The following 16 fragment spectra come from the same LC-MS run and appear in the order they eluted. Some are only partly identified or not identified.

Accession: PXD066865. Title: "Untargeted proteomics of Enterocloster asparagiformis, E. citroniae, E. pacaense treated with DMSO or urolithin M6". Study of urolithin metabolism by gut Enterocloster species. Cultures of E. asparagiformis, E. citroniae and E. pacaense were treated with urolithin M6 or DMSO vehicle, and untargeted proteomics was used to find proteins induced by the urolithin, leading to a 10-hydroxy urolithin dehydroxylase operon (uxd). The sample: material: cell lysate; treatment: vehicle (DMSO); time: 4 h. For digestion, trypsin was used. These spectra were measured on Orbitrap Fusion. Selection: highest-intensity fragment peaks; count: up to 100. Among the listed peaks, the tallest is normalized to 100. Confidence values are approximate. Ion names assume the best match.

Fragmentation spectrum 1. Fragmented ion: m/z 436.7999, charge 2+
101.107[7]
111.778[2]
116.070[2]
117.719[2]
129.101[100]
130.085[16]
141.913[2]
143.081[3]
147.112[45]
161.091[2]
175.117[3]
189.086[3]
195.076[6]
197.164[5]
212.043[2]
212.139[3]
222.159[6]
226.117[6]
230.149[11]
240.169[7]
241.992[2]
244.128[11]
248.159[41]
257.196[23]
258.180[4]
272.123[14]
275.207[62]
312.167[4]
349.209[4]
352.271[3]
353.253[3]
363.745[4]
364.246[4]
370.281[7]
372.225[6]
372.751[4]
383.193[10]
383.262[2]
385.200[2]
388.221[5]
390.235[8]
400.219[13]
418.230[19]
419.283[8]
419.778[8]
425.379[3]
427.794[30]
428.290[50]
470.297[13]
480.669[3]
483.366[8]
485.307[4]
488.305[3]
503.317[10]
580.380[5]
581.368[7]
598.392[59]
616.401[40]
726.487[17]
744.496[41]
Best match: none found

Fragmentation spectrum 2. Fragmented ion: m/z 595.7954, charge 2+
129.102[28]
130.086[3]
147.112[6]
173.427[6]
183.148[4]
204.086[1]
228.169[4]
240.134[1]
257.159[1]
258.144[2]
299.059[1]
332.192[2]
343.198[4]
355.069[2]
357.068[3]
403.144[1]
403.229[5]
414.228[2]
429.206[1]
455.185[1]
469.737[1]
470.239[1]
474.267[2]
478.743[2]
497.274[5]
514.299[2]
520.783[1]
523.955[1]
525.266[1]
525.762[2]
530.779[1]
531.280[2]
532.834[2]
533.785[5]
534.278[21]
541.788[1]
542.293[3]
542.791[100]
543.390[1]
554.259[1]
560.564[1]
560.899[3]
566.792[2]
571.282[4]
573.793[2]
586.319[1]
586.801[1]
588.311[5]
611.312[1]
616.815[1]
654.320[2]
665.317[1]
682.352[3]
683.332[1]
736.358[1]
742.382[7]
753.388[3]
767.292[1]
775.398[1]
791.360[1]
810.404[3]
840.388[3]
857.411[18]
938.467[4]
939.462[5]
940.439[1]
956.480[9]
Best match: unidentified

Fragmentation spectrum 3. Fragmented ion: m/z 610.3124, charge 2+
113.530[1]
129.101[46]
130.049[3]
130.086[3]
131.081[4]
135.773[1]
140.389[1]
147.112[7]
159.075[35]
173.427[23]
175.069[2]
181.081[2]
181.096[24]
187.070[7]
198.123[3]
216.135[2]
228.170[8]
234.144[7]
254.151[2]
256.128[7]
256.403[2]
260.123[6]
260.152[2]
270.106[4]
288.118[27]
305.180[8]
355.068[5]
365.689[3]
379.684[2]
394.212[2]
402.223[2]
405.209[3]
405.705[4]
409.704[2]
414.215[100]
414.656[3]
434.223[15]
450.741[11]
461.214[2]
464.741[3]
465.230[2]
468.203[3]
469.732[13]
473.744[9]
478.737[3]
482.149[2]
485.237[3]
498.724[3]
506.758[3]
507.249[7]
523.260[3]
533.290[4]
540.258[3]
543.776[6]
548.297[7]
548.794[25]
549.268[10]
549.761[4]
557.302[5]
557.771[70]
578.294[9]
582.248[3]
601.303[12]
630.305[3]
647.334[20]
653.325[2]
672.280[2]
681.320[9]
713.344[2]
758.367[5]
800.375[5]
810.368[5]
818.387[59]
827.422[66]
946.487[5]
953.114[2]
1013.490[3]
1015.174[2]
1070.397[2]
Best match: not identified

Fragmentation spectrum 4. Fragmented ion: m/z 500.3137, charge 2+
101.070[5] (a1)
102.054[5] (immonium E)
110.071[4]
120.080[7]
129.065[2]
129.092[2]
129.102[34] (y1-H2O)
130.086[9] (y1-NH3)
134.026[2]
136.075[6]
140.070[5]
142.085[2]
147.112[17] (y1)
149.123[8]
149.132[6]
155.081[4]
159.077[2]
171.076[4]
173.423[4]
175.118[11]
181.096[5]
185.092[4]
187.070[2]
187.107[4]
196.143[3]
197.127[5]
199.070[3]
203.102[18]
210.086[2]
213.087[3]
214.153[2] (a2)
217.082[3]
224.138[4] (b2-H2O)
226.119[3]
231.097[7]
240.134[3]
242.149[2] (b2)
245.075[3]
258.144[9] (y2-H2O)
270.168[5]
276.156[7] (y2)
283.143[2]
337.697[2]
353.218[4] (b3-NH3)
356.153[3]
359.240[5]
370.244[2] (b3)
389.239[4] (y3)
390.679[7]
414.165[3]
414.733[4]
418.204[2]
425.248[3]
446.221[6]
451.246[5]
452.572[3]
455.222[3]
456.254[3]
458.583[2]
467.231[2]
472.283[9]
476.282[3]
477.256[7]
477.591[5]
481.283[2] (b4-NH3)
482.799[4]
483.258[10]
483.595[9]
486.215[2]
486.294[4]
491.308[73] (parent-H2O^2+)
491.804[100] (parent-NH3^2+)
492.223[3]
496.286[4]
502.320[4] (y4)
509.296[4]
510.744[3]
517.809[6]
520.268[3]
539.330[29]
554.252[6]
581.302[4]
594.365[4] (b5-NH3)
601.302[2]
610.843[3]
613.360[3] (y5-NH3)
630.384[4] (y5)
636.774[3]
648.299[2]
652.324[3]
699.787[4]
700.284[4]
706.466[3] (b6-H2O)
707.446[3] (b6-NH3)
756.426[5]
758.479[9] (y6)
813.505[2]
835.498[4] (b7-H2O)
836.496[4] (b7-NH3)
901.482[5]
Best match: QLKQILEK, fairly confident
Chemical formula: C45H82N12O13
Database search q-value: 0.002

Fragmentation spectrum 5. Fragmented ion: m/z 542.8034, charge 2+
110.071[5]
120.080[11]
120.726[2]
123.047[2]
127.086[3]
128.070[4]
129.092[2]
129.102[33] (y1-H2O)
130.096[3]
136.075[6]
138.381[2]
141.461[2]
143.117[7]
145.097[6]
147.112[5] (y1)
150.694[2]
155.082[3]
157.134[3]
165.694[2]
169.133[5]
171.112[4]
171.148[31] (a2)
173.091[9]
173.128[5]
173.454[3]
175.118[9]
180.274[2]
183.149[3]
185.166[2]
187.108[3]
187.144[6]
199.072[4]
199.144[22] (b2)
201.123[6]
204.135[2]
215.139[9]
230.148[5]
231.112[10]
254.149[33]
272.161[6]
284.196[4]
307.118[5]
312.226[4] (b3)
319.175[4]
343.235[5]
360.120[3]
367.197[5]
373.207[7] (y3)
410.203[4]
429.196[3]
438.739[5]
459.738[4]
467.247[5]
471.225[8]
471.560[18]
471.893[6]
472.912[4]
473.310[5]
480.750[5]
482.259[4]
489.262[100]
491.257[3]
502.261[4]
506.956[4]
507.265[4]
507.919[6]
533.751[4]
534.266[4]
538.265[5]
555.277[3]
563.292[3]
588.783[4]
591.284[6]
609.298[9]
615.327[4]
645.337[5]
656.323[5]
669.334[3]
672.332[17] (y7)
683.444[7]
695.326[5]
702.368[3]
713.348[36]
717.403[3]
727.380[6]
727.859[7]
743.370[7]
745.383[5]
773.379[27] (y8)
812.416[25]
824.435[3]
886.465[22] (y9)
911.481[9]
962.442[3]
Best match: VVITGAGNPEK, leaning
Probable second peptide in the scan: ATVVGTTSYGK (2+, m/z 542.29): b2 173.091, y2 204.135, b3 272.161, y3 367.197, y5 555.277, y6 656.323, y7 713.348, y8 812.416, y9 911.481

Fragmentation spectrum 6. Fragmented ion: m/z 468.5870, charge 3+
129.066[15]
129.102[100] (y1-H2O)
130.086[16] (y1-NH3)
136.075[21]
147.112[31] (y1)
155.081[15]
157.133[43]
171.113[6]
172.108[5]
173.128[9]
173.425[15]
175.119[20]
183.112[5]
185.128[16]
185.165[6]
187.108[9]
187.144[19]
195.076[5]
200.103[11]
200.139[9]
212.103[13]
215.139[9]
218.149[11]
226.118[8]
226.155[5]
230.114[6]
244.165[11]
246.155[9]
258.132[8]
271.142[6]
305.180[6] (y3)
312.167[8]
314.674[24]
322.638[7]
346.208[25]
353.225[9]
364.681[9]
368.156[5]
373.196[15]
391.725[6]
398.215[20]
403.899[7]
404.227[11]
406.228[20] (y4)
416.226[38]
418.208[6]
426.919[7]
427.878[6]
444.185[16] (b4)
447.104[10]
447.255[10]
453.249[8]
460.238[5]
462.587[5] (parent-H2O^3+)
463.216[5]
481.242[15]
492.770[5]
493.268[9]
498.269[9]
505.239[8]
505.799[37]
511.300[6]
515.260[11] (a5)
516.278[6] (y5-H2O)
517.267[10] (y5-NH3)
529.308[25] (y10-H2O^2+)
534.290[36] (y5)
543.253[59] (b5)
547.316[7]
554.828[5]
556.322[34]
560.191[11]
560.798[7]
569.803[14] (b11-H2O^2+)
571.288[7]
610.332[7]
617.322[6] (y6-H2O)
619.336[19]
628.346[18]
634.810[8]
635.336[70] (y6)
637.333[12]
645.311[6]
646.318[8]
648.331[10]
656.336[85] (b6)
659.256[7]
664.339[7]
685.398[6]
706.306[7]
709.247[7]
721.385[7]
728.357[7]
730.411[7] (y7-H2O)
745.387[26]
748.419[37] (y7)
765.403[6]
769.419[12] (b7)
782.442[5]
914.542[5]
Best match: DGRDVLLTQTGTK, leaning / DGRDVIITQTGTK, doubtful

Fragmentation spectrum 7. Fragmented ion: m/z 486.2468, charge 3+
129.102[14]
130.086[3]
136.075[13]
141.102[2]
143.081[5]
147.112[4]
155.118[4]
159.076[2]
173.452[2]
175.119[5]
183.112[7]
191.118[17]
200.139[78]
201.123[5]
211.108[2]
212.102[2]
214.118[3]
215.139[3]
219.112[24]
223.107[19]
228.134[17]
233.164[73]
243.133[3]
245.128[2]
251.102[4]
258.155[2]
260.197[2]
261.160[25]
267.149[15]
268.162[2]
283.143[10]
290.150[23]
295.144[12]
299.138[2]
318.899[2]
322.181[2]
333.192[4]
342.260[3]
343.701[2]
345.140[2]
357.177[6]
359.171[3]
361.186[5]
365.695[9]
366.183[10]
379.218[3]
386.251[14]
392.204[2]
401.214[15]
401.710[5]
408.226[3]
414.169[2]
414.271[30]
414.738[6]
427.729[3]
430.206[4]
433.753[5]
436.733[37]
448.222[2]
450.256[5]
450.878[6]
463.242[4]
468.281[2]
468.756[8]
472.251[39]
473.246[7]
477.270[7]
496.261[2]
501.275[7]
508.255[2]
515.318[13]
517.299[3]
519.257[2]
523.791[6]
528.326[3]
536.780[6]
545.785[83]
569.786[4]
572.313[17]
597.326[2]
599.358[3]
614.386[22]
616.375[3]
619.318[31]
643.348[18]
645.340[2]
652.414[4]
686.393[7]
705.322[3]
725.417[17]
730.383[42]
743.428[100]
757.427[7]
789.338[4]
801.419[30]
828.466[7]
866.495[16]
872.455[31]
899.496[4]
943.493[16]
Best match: none found
Seems to contain ions of: NIEVTPGLK (2+, m/z 485.78): y1 147.112, b2 228.134, y2 260.197, b3 357.177, y4 414.271, y5 515.318, y6 614.386, y7 743.428

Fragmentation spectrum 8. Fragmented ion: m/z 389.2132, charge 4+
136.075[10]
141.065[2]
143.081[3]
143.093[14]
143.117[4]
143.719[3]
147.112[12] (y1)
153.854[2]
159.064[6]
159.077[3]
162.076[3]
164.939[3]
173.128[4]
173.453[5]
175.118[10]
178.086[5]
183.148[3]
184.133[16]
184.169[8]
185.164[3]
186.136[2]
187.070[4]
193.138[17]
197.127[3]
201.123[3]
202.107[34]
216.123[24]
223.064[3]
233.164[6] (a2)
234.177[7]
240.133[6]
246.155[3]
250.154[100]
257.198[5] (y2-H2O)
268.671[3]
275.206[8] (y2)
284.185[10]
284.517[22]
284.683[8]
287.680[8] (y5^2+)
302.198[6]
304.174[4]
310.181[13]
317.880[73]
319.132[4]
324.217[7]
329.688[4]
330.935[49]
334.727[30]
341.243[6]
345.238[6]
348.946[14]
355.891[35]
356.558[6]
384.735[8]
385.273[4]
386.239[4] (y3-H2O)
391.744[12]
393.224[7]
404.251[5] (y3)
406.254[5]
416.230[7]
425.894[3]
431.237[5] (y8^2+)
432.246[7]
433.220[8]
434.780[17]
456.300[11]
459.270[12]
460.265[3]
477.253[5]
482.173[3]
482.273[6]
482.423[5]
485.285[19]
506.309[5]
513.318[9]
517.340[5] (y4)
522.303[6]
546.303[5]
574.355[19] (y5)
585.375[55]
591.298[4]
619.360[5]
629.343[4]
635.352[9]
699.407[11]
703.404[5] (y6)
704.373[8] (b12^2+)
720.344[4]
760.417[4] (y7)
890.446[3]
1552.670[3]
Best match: FIRFETGEGLEKK, fairly confident
Chemical formula: C71H112N18O21
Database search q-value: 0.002

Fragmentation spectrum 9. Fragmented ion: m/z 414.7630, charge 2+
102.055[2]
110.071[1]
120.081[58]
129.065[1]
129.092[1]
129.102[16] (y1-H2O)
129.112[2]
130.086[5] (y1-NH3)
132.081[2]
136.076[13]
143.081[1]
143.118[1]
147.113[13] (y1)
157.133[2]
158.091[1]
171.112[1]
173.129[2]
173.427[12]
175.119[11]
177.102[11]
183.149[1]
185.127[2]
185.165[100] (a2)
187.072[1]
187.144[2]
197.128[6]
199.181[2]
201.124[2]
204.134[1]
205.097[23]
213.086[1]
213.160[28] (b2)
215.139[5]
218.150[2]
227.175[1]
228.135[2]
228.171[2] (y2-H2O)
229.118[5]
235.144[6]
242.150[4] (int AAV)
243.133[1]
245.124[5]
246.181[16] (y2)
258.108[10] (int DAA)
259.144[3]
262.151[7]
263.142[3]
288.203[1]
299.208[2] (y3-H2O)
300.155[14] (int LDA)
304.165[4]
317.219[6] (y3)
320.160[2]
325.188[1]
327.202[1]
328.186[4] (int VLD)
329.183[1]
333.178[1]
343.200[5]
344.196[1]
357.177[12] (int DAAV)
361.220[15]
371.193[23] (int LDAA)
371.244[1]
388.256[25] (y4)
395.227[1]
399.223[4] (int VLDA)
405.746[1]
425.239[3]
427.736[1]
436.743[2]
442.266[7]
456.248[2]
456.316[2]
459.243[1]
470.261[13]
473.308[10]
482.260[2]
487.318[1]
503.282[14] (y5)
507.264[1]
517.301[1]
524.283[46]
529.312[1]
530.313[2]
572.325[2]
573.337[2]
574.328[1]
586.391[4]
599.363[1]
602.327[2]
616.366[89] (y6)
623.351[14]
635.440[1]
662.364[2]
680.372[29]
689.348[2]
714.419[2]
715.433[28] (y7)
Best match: IVLDAAVK, confident
Chemical formula: C38H69N9O11
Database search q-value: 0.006

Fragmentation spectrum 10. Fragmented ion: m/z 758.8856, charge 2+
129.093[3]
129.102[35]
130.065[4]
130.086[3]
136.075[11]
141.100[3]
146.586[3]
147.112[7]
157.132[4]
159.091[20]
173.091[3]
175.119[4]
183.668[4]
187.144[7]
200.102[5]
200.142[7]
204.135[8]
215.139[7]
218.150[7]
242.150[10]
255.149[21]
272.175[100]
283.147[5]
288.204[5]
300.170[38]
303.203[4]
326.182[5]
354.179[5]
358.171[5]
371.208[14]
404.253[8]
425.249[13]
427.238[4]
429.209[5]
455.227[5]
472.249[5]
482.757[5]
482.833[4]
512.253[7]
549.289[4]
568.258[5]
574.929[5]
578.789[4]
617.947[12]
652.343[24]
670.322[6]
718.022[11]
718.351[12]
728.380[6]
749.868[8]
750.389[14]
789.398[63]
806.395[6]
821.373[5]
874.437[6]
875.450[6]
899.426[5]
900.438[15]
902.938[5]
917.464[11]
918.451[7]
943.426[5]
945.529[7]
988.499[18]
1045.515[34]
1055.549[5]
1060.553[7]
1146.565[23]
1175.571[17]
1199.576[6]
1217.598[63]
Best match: none found

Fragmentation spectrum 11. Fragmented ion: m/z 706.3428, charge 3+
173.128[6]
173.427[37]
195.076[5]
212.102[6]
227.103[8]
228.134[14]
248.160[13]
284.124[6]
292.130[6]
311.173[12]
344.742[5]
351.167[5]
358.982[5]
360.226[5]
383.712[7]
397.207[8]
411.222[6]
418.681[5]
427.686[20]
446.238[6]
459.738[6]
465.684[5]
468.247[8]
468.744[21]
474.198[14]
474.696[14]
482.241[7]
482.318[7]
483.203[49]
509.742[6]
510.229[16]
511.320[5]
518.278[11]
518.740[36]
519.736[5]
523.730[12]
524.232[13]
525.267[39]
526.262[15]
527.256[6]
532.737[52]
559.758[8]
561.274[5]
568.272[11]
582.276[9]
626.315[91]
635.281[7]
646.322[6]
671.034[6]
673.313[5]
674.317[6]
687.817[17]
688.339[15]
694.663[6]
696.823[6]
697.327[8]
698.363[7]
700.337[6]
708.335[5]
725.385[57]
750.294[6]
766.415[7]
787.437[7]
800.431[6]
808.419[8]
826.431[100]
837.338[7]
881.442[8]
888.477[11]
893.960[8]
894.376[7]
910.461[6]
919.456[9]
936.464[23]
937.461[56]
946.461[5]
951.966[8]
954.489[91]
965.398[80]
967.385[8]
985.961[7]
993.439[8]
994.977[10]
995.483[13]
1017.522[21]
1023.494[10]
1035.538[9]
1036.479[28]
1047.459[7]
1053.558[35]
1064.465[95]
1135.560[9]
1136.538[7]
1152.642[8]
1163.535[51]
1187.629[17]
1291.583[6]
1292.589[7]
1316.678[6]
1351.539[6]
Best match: unidentified

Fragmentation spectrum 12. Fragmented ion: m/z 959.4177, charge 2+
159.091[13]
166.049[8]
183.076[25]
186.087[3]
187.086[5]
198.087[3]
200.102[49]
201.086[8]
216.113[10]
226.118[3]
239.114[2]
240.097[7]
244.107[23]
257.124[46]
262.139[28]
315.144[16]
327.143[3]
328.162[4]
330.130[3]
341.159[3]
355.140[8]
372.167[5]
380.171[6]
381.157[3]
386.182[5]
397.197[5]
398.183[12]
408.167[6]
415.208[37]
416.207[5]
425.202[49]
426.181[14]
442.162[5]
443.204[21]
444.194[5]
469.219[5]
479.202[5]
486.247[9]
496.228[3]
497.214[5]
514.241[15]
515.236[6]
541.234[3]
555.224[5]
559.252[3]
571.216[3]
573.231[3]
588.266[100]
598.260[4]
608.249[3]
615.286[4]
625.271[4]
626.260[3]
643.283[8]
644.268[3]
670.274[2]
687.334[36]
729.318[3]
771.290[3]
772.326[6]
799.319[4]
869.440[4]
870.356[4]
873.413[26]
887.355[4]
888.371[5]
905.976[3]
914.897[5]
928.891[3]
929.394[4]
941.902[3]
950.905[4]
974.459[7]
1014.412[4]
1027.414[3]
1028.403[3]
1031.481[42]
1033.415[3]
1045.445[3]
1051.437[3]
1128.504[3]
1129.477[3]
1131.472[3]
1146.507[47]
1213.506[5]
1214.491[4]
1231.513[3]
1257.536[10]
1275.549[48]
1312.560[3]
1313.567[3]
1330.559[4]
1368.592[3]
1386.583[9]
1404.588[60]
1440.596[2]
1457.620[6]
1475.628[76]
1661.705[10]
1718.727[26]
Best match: no peptide assigned

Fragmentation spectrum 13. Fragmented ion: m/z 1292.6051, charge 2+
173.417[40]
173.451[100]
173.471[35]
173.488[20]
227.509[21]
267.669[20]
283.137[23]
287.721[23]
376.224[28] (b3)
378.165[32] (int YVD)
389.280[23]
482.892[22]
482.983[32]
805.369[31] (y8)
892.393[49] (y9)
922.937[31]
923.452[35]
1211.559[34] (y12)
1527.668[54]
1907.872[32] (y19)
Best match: LVYVDSPANVDAEATFSTDNEAAGK, tentative

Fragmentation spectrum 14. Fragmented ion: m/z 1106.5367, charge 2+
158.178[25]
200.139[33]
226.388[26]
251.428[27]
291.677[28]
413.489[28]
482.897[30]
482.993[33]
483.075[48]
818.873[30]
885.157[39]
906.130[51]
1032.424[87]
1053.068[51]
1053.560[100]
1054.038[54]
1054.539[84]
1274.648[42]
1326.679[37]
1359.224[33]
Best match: unassigned

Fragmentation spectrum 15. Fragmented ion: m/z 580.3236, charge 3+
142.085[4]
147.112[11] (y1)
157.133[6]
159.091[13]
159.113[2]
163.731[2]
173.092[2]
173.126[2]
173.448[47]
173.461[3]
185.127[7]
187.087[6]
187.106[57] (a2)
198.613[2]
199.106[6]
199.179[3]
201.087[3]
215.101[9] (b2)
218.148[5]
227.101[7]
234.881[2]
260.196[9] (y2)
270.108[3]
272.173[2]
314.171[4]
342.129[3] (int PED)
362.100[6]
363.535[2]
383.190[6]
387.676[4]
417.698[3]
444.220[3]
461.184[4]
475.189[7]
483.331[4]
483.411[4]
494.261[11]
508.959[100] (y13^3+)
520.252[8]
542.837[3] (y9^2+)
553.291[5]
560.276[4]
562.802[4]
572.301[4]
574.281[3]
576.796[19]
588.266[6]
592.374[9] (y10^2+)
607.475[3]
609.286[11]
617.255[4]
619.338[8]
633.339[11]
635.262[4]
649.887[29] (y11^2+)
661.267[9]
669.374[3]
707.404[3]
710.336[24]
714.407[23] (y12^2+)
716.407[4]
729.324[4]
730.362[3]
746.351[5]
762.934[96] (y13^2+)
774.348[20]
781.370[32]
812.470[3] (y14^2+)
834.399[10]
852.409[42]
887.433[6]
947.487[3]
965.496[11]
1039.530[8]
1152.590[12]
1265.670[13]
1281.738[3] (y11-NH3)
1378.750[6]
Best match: DVPEDVAERLELLIK, confident
Chemical formula: C77H131N19O26
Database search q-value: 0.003

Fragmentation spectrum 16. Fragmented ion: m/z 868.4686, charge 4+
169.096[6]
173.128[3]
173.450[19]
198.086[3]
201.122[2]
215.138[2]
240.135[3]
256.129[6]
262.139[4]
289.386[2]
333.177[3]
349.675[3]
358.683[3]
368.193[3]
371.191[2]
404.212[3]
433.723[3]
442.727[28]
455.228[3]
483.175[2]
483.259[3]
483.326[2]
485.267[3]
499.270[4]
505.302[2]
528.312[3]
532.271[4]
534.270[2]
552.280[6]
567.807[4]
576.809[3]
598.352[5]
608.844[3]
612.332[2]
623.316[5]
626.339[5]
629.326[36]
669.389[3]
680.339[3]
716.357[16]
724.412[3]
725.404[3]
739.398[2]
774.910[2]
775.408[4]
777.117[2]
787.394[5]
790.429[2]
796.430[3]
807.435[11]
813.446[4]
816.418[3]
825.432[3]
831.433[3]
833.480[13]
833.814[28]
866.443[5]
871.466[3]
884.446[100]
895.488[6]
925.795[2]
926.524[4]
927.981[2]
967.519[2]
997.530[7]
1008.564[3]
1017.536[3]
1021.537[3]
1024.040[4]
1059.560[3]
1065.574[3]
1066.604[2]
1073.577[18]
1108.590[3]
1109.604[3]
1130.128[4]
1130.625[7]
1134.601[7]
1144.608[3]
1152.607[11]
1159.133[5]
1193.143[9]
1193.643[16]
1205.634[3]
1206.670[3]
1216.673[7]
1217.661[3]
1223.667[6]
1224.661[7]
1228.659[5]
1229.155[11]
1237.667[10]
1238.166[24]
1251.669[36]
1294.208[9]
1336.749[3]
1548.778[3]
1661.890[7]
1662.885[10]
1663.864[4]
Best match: no reliable match